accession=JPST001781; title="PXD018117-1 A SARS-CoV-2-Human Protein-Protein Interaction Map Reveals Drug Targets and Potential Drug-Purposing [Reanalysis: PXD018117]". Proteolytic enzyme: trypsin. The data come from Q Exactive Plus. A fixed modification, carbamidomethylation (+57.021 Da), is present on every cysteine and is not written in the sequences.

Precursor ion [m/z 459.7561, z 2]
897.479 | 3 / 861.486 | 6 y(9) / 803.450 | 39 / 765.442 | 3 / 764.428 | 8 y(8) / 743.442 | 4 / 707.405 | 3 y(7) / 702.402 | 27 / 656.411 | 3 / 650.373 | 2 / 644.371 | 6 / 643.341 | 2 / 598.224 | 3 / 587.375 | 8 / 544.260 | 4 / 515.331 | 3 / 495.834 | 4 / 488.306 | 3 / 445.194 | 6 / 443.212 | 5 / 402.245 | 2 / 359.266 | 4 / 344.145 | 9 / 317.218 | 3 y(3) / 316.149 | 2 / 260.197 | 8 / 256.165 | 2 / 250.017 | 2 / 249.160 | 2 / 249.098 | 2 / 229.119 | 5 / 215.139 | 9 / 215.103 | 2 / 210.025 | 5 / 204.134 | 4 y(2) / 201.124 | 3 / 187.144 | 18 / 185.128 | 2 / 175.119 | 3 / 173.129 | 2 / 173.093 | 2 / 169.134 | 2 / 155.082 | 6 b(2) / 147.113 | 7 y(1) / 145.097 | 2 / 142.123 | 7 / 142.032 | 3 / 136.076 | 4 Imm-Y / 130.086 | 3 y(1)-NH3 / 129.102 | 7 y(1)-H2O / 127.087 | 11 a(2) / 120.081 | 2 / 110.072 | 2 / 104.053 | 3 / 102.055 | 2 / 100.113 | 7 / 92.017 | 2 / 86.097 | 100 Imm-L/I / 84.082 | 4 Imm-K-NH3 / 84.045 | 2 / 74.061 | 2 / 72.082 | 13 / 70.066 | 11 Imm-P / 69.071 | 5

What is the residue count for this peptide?
The peptide has 10 residues.

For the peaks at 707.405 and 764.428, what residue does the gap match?
It works out to 57.023, which fits glycine (G) (residue mass 57.021).

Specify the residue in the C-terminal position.
K, that is, lysine.

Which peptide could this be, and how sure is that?
GPGGGYLLGK (0.99)

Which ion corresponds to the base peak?
Ion Imm-L/I is the peak at m/z 86.097: the immonium ion of leucine or isoleucine.

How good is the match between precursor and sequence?
m/z calculated: 459.7558. Resulting error: +0.6 ppm.